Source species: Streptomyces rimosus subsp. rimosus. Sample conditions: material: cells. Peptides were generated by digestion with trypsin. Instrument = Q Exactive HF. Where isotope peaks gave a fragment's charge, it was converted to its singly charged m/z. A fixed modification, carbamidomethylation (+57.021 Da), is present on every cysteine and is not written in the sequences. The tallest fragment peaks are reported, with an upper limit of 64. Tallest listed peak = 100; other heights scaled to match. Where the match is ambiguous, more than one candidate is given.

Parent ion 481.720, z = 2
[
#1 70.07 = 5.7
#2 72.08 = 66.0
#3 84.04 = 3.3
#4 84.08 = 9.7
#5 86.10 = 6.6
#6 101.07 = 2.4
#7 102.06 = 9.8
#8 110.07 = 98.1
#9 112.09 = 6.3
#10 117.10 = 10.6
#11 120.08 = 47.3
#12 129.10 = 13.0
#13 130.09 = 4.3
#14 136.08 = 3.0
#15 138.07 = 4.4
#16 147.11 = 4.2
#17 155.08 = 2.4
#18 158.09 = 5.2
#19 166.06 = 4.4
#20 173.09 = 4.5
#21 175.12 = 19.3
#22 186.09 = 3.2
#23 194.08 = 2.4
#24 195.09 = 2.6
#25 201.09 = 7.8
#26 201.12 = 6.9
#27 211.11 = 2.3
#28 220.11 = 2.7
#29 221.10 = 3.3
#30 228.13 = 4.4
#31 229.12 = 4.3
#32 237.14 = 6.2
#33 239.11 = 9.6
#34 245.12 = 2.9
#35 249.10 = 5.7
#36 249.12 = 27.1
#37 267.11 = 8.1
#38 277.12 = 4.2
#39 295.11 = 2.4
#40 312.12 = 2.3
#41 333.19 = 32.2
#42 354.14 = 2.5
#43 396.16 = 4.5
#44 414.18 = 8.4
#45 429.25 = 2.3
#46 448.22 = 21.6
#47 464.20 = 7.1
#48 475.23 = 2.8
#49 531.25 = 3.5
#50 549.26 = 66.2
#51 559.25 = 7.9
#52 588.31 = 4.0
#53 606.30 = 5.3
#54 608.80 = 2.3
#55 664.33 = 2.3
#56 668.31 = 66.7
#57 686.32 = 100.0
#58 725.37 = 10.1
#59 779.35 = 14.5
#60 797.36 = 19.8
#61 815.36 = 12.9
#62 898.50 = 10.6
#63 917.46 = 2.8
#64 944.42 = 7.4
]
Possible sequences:
  FEHTDASR (99%)
Modifications: none; Formula: C40H59N13O15; Calculated mass: 961.4254 Da; Intensity explained: 69%; Bond coverage: 6 of 7; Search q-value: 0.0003; Organism: Streptomyces rimosus; Precursor neutral mass: 961.425 Da; Residues the ladder does not order: A6-S7
Fragment annotation: 84.04 -> imm(E-H2O), 102.06 -> imm(E), 110.07 -> imm(H), 112.09 -> imm(R-NH3), 120.08 -> imm(F), 158.09 -> y1-NH3, 175.12 -> y1, 221.10 -> internal-HT-H2O, 239.11 -> internal-HT, 245.12 -> y2-NH3, 249.10 -> internal-EH-H2O, 249.12 -> a2, 267.11 -> internal-EH, 277.12 -> b2, 333.19 -> y3, 354.14 -> internal-HTD, 396.16 -> b3-H2O, 414.18 -> b3, 448.22 -> y4, 531.25 -> y5-H2O, 549.26 -> y5, 668.31 -> y6-H2O, 686.32 -> y6, 797.36 -> y7-H2O, 815.36 -> y7